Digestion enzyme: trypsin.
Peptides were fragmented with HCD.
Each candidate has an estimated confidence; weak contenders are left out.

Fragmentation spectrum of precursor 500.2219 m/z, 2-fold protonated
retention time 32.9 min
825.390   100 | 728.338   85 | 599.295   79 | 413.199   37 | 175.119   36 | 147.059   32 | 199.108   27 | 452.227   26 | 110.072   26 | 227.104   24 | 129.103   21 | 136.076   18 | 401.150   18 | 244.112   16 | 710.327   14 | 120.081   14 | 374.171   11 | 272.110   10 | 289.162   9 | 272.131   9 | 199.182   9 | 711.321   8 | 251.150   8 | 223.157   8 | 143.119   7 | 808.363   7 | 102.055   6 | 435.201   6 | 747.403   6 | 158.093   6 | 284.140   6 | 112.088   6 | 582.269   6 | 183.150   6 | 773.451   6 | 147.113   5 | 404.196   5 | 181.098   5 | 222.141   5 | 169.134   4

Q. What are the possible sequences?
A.
  (+43.01)-MPEFYNR [99%]

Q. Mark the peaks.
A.
825.390,y6+
728.338,y5+
599.295,y4+
413.199,y6++
175.119,y1+
147.059,a1+
199.108,PE-CO internal
452.227,y3+
227.104,PE internal
136.076,imm(Y)
401.150,b3+
244.112,a2+
710.327,y5-H2O+
120.081,imm(F)
374.171,PEF internal
272.110,b2+
289.162,y2+
808.363,y6-NH3+
102.055,imm(E)
435.201,y3-NH3+
158.093,y1-NH3+
112.088,imm(R-NH3)
582.269,y4-NH3+
404.196,y6-H2O++

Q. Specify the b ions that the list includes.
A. b2 and b3.

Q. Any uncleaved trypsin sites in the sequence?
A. The peptide contains none.